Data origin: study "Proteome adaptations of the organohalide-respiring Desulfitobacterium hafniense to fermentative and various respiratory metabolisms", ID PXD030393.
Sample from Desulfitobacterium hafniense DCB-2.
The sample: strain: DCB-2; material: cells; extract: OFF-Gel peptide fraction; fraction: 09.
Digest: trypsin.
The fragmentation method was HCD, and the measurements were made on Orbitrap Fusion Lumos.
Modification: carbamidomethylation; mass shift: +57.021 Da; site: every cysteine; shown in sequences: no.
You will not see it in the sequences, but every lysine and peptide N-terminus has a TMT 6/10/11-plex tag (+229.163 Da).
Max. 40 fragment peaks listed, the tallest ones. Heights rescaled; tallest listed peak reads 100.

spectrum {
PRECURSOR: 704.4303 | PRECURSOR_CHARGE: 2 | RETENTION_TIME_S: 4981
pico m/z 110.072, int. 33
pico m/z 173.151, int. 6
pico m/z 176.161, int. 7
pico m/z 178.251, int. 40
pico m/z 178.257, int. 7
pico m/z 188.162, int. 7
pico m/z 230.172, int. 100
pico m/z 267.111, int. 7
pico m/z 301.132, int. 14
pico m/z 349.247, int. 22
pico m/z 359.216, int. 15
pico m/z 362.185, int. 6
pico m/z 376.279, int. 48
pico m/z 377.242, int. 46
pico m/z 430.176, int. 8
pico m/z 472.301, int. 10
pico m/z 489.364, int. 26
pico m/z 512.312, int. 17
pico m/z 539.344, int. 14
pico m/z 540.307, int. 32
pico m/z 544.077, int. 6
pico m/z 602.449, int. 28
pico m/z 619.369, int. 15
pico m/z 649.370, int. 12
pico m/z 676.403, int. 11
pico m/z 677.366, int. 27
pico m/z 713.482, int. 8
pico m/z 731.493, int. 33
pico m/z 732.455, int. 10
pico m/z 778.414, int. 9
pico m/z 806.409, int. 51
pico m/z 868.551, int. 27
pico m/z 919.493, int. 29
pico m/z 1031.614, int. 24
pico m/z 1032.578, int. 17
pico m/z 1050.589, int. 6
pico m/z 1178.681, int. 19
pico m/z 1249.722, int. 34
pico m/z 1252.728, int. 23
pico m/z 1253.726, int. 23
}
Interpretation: FYHELLK
Assignment confidence: almost certain
Formula: C63[13C]8H108N12[15N]2O15
Error: +9.4 ppm
Cleavages seen: 6 of 6
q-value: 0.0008
Source protein: Methylenetetrahydrofolate--tRNA-(uracil-5-)-methyltransferase TrmFO (trmFO, Q24UF0)
Position in protein: 201-207
Species: Desulfitobacterium hafniense
Neutral mass: 1406.846 Da
Order not shown by the fragments: none
Interpreted peaks: 110.07 (imm(H)) | 230.17 (intact tag) | 267.11 (internal-HE) | 301.13 (internal-YH) | 349.25 (a1) | 376.28 (y1) | 377.24 (b1) | 430.18 (internal-YHE) | 489.36 (y2) | 512.31 (a2) | 540.31 (b2) | 602.45 (y3) | 649.37 (a3) | 677.37 (b3) | 713.48 (y4-18) | 731.49 (y4) | 778.41 (a4) | 806.41 (b4) | 868.55 (y5) | 919.49 (b5) | 1031.61 (y6) | 1032.58 (b6)